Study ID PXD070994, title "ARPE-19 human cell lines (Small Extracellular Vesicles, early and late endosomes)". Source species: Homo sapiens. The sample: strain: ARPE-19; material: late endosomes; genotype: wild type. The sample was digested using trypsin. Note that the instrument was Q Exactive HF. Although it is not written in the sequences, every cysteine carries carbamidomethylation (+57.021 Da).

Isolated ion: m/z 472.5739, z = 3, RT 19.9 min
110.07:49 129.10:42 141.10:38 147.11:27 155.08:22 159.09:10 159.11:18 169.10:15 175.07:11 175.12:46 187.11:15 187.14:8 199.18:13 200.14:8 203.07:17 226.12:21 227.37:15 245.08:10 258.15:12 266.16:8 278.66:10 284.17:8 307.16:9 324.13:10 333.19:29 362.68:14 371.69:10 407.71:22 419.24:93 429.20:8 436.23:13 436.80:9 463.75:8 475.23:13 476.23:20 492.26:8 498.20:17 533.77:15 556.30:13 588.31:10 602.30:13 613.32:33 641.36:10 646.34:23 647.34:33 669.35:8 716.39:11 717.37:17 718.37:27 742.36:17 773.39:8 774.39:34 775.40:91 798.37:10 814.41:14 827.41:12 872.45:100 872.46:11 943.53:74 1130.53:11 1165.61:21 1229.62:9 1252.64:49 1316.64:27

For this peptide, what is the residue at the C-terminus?
R, arginine.

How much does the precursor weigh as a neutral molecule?
Result 1414.700 Da; calc: (m/z − 1.00728) × 3.

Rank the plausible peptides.
VSVM(ox)RPQPGDTGR, probability 99%

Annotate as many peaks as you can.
[(159.11, "a2"), (169.10, "b2-H2O"), (175.12, "y1"), (187.11, "b2"), (333.19, "y3"), (476.23, "b9-NH3++"), (492.26, "y9++"), (602.30, "y6"), (827.41, "y8"), (1130.53, "y10"), (1165.61, "y11-CH4SO"), (1229.62, "y11"), (1252.64, "y12-CH4SO"), (1316.64, "y12")]

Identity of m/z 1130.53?
Ion: y10. m/z: 1130.53. Corresponds to the last 10 residues (MRPQPGDTGR), charge 1+.